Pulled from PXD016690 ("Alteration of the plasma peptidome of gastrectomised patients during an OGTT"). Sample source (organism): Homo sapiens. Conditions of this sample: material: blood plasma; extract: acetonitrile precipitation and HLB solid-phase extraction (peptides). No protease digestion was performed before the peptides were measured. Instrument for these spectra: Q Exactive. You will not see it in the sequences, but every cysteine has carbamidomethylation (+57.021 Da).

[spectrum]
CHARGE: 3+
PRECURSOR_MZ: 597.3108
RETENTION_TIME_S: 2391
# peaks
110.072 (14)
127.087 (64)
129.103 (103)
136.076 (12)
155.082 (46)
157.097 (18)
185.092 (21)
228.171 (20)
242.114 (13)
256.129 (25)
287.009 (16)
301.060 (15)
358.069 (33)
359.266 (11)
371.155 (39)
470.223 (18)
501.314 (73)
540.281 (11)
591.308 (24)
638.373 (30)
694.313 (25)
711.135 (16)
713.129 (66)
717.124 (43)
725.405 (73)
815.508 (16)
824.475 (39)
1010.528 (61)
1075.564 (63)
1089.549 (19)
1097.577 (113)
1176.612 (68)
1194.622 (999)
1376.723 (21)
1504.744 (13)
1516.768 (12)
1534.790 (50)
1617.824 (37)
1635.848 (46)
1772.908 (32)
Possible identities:
* GPTGTGESKCPLM[+15.9949]VKVL - 90%
Molecular formula: C76H132N20O25S2
Bonds covered: 5 of 16
Protein's organism: Homo sapiens
Neutral mass: 1788.911 Da
Residues whose order the peaks leave open: G1-P2, G4-T5, G6-C10, P11-V14, K15-L17
Peaks accounted for:
127.087	a(2)+
155.082	b(2)+
256.129	b(3)+
359.266	y(3)+
591.308	precursor-H2O+++
815.508	y(7)+
1376.723	y(12)+
1534.790	y(14)+
1617.824	y(15)-H2O+
1635.848	y(15)+